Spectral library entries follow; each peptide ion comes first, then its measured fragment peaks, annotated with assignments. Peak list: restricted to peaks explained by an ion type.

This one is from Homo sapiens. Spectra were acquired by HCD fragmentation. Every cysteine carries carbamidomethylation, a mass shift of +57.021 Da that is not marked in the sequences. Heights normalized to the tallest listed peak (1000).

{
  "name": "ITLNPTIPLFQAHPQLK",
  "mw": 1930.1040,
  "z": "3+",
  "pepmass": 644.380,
  "mass_to_charge": [101.07, 110.07, 120.08, 130.09, 147.11, 171.11, 181.10, 183.15, 187.14, 197.13, 199.11, 200.14, 211.14, 212.10, 215.14, 228.13, 294.18, 295.14, 310.21, 311.17, 312.19, 313.15, 329.18, 442.27, 485.31, 589.84, 622.36, 646.38, 693.40, 694.36, 745.43, 745.93, 821.46, 968.53, 1178.67, 1292.73],
  "y": [60, 70, 280, 55, 86, 112, 422, 164, 534, 394, 364, 82, 101, 128, 623, 267, 269, 179, 260, 55, 96, 134, 153, 81, 328, 616, 104, 76, 122, 167, 302, 318, 137, 138, 1000, 71],
  "annotation": ["immonium Q", "immonium H", "immonium F", "y1-NH3", "y1", "PT-CO internal", "PT-H2O internal", "IP-CO internal", "a2", "b2-H2O", "PT internal", "LN-CO internal", "IP internal", "NP internal", "b2", "LN internal", "PTI-H2O internal", "NPT-H2O internal", "b3-H2O", "TLN-H2O internal", "PTI internal", "NPT internal", "TLN internal", "b4", "y4", "y10++", "y5", "y11++", "y6", "PLFQAH internal", "y13++", "y13++ isotope", "y7", "y8", "y10", "b12-NH3"]
}
ID confidence: 0.99

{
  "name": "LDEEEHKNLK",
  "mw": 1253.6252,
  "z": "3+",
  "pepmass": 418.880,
  "mass_to_charge": [102.06, 110.07, 129.10, 130.09, 147.11, 201.12, 229.12, 440.24, 449.24, 498.23, 502.33, 504.76, 513.77, 562.27, 571.28, 639.39, 995.44],
  "y": [102, 245, 457, 150, 263, 149, 90, 44, 85, 53, 48, 222, 231, 187, 1000, 73, 64],
  "annotation": ["immonium E", "immonium H", "y1-H2O", "y1-NH3", "y1", "a2", "b2", "y7-H2O++", "y7++", "b8++", "y4", "y8-H2O++", "y8++", "y9-H2O++", "y9++", "y5", "b8"]
}
ID confidence: 0.90